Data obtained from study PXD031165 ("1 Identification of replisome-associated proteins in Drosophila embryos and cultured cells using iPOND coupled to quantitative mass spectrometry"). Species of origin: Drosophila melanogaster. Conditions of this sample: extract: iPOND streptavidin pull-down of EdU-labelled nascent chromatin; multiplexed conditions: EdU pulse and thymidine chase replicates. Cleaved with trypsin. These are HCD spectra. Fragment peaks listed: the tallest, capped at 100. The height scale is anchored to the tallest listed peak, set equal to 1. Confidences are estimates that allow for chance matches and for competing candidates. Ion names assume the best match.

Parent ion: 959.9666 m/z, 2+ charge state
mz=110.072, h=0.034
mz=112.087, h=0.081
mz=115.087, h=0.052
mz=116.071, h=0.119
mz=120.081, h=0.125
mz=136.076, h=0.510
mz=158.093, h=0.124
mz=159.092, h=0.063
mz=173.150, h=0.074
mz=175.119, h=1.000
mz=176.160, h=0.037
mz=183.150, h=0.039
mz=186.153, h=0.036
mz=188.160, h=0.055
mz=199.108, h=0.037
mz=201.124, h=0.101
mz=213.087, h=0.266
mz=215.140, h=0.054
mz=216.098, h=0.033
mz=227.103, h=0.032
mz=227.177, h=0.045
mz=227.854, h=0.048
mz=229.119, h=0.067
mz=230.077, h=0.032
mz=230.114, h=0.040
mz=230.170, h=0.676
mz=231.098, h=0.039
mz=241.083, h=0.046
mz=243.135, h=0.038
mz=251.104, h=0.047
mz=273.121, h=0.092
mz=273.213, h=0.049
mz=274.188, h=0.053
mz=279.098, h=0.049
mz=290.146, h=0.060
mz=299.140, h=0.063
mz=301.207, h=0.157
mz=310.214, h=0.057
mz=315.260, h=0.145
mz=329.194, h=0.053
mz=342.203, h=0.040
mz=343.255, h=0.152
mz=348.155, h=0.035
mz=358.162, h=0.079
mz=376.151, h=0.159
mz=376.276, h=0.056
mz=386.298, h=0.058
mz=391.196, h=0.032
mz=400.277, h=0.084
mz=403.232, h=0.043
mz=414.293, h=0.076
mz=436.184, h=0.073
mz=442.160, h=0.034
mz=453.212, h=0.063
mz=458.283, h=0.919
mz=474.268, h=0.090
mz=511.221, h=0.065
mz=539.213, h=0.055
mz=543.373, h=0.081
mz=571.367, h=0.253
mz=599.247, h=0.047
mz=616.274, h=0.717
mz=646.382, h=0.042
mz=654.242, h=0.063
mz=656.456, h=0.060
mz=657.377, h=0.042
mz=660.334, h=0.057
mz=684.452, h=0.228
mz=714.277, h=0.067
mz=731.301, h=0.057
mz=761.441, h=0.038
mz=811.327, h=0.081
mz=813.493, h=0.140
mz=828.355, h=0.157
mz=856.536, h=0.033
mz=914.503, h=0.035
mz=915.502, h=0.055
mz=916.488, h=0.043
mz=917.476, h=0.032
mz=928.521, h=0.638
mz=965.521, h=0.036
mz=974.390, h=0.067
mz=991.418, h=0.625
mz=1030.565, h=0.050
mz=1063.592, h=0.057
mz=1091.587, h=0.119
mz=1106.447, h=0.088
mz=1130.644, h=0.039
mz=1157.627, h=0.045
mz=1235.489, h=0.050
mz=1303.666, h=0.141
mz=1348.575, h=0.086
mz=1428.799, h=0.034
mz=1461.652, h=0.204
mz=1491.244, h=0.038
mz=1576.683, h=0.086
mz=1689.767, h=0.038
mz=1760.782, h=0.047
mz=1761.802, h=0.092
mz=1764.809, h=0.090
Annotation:
- imm(R-NH3), 112.087
- imm(Y), 136.076
- y(1)-NH3, 158.093
- y(1), 175.119
- DI-CO internal, 201.124
- PD internal, 213.087
- LE-CO internal, 215.140
- IL internal, 227.177
- DI internal, 229.119
- tag ion, 230.170
- LE internal, 243.135
- DY-CO internal, 251.104
- y(2)-NH3, 273.121
- DY internal, 279.098
- y(2), 290.146
- a(1), 315.260
- DIL internal, 342.203
- b(1), 343.255
- LED internal, 358.162
- DYP internal, 376.151
- y(3)-NH3, 436.184
- DYY internal, 442.160
- y(3), 453.212
- b(2), 458.283
- YPDY internal, 539.213
- a(3), 543.373
- b(3), 571.367
- y(4)-NH3, 599.247
- y(4), 616.274
- PDYYD internal, 654.242
- a(4), 656.456
- b(4), 684.452
- y(5)-NH3, 714.277
- y(5), 731.301
- y(6)-NH3, 811.327
- b(5), 813.493
- y(6), 828.355
- b(6), 928.521
- y(7)-NH3, 974.390
- y(7), 991.418
- a(7), 1063.592
- b(7), 1091.587
- y(8), 1106.447
- y(9), 1235.489
- b(9), 1303.666
- y(10), 1348.575
- y(11), 1461.652
- y(12), 1576.683
ID: [+229.1629]-LDILEDYPDYYDR - 0.99
Elemental formula: C85[13C]4H128N17[15N]O29; Intensity explained: 76%; Backbone bonds with an ion: 12 of 12; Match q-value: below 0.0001; Residues the ladder does not order: none